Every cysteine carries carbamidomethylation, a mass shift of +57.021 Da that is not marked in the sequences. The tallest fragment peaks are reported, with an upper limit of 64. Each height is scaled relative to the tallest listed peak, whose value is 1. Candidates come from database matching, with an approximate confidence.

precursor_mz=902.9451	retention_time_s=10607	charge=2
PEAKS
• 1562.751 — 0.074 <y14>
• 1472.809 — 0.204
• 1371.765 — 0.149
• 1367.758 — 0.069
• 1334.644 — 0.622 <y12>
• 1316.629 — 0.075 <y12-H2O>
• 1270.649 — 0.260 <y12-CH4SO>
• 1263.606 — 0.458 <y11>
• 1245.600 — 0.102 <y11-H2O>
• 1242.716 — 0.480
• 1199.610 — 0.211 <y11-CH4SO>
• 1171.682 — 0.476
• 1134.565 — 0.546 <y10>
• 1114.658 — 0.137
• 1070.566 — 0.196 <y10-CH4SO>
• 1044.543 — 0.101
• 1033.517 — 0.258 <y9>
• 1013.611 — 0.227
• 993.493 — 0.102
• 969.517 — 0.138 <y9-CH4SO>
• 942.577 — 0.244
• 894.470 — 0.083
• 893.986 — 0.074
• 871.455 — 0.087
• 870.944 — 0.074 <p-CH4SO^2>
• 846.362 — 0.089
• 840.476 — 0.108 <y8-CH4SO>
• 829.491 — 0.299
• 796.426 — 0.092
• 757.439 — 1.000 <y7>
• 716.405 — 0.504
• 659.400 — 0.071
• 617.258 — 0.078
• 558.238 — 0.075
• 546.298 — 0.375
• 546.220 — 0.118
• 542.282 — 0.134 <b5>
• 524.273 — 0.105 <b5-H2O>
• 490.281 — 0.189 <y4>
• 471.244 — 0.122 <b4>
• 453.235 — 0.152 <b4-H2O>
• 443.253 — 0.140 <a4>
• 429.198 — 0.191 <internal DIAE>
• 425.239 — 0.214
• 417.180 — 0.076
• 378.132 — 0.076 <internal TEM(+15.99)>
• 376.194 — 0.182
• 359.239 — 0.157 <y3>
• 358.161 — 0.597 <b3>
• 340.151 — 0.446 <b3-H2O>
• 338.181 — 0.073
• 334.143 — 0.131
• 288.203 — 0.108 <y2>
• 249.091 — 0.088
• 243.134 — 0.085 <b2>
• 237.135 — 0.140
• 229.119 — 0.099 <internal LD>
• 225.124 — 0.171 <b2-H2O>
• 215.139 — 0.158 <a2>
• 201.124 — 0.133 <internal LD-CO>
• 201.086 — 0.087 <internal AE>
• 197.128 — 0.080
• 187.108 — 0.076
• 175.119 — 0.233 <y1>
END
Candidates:
* ELDIAETEM(+15.99)PGLMALR (very strong)
Modifications: oxidation on M9
Monoisotopic mass: 1803.8747 Da
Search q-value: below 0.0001
Neutral mass: 1803.876 Da
Likely interfering peptide: SVM(+15.99)TEAGTALLGIGIGSGR [z=2] - 187.108 b2, 334.143 b3, 376.194 y4, 546.298 y6, 716.405 y8, 829.491 y9, 942.577 y10, 1013.611 y11, 1114.658 y12, 1171.682 y13, 1242.716 y14, 1371.765 y15, 1472.809 y16

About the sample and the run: Recorded for this sample: organism: Synechococcus; treatment: cyanophage infection. The peptides come from proteins digested with trypsin. MS/MS on Q Exactive, fragmentation by HCD.